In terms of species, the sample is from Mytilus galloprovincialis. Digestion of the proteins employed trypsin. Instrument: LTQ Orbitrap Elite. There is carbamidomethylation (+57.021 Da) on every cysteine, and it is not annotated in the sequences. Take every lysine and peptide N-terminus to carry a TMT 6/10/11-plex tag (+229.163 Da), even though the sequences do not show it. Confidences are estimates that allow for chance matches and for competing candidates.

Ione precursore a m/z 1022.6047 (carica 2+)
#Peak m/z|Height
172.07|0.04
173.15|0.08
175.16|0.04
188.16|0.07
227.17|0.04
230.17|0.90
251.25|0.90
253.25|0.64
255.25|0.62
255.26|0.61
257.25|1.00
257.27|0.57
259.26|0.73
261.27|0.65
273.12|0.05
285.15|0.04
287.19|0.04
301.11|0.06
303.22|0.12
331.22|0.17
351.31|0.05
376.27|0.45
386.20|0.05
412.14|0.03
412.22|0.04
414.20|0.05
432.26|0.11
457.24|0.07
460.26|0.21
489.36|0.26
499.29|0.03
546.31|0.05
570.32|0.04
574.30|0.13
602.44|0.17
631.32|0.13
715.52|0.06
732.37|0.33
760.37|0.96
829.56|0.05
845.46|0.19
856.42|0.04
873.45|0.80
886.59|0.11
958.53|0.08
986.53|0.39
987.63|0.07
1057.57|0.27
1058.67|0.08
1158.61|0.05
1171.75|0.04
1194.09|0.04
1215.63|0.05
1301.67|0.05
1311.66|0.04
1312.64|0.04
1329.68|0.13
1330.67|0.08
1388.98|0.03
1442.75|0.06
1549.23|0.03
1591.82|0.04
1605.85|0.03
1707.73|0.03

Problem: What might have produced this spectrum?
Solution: {"TENGELIATGNLLLK": 0.99}

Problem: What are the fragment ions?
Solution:
m/z 230.17: tag ion
m/z 273.12: int. TGN
m/z 285.15: int. GNL
m/z 301.11: int. ENG
m/z 303.22: a(1)
m/z 331.22: b(1)
m/z 376.27: y(1)
m/z 386.20: int. TGNL
m/z 414.20: int. NGEL
m/z 432.26: a(2)
m/z 460.26: b(2)
m/z 489.36: y(2)
m/z 546.31: a(3)
m/z 574.30: b(3)
m/z 602.44: y(3)
m/z 631.32: b(4)
m/z 715.52: y(4)
m/z 732.37: a(5)
m/z 760.37: b(5)
m/z 829.56: y(5)
m/z 845.46: a(6)
m/z 856.42: b(6)-17
m/z 873.45: b(6)
m/z 886.59: y(6)
m/z 986.53: b(7)
m/z 987.63: y(7)
m/z 1057.57: b(8)
m/z 1058.67: y(8)
m/z 1158.61: b(9)
m/z 1171.75: y(9)
m/z 1215.63: b(10)
m/z 1311.66: b(11)-18
m/z 1329.68: b(11)

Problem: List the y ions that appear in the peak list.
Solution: y1, y2, y3, y4, y5, y6, y7, y8 and y9.

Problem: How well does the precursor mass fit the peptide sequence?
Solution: -1.6 ppm, based on a calculated m/z of 1022.6064.